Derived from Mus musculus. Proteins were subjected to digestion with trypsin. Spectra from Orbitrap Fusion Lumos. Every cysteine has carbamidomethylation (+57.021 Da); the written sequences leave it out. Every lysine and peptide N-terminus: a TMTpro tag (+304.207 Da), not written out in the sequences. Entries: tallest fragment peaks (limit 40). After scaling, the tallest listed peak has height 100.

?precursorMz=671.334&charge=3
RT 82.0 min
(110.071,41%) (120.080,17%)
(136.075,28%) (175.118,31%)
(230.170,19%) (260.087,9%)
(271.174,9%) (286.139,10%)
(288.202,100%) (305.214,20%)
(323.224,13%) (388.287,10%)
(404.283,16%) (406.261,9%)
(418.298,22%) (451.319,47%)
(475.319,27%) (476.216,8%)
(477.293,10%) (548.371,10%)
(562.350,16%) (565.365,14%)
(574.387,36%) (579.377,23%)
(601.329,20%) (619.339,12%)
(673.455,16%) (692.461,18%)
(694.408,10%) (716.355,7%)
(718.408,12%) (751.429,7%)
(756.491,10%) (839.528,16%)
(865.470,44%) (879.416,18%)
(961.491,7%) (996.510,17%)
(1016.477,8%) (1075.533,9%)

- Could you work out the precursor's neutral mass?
  Neutral mass = 3 × (m/z − 1.00728) = 2010.980 Da.

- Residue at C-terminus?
  R, that is, arginine.

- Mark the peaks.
  288.202  y2
865.470  b5
110.071  Imm-H
175.118  y1
136.075  Imm-Y
418.298  b1
305.214  cleaved tag
601.329  y5
879.416  y7
120.080  Imm-F
996.510  b6
565.365  b2
694.408  b3
271.174  y2-NH3
1016.477  y8
751.429  b4
716.355  y6

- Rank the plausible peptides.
  #1 LFEGNMHYDTPDIR	very strong
Probable second peptide in the scan: VAVVTYNNEVTTEIR, charge 3, m/z 671.37; its peaks: b2 475.319, b3 574.387, y5 619.339, b4 673.455, y6 718.408, y8 961.491, y9 1075.533